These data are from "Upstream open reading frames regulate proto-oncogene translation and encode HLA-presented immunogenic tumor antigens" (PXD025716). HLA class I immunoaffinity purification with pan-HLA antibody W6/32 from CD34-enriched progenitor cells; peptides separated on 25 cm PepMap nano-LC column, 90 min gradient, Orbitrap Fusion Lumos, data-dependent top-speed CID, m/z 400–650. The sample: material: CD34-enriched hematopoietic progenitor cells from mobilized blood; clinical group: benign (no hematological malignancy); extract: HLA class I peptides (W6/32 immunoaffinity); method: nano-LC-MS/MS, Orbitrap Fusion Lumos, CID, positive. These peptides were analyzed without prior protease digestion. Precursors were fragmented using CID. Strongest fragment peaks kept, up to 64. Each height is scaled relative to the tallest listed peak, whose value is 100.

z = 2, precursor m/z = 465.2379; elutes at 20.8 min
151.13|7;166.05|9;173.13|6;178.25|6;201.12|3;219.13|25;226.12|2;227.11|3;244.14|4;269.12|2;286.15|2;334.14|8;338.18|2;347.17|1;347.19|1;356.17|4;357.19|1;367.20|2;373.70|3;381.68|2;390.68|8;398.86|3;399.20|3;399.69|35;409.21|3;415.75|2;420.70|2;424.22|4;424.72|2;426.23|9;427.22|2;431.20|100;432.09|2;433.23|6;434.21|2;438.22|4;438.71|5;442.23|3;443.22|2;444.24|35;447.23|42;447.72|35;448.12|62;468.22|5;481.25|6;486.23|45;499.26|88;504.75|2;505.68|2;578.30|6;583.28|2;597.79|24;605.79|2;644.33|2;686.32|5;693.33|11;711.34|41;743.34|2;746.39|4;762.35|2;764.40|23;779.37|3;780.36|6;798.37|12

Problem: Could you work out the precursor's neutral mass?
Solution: Taking the proton mass 1.00728 off the m/z and then multiplying by 2 gives 928.461 Da.

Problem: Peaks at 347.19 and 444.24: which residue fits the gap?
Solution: Subtraction gives 97.05, which matches the residue mass of proline (P) (97.05).

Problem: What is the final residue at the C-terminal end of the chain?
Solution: The residue is leucine or isoleucine (L/I).

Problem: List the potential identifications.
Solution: ERAEPQSL
Match probability: 99%
Other possibilities: n/a

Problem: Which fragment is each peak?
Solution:
mz,ion
219.13,y2
347.19,y3
444.24,y4
644.33,y6
286.15,b2
357.19,b3
486.23,b4
583.28,b5
711.34,b6
356.17,b6^2+
798.37,b7
399.69,b7^2+
201.12,y2-H2O
426.23,y4-H2O
427.22,y4-NH3
269.12,b2-NH3
468.22,b4-H2O
693.33,b6-H2O
347.17,b6-H2O^2+
780.36,b7-H2O
390.68,b7-H2O^2+
Apparently also in the isolation window: SRGPTPPAM[Oxidation]/2 at m/z 465.23, with y1 166.05, b2 244.14, y3 334.14, y4 431.20, b5 499.26, y7 686.32, b8 764.40